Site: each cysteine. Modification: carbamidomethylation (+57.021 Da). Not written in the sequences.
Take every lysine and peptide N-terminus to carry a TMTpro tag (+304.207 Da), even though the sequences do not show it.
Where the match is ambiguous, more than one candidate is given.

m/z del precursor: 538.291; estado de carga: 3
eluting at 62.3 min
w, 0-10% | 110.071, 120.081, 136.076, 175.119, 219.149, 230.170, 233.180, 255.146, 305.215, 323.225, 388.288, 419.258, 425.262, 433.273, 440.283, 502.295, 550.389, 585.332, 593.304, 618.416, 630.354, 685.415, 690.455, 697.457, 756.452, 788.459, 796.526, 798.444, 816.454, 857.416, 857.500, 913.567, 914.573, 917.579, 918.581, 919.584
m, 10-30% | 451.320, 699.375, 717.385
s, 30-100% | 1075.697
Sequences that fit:
  QCYTAFLHLR	confident
Calculated monoisotopic mass: 1611.8516 Da | Intensity explained: 19% | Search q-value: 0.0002 | Protein: Phosphatidylinositol 3-kinase catalytic subunit type 3 (Pik3c3, O88763) | Position in protein: 801-810 | Taxon: Rattus norvegicus | Measured neutral mass: 1611.851 Da
Fragment matches: 110.071 Imm-H, 120.081 Imm-F, 136.076 Imm-Y, 175.119 y1, 305.215 whole tag, 425.262 y3, 433.273 b1, 593.304 b2, 685.415 y5, 756.452 y6, 857.416 b4, 857.500 y7

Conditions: Sample: Rattus norvegicus. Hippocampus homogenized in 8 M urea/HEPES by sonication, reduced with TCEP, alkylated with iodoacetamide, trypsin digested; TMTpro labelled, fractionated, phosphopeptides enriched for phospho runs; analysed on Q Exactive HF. Sample details: material: hippocampus; time: young adult (8 weeks old at start); tmt mix: ethanol gavage and water gavage rats; fraction: 13. Cleavage enzyme: trypsin. The mass spectrometer used for acquisition was Q Exactive HF.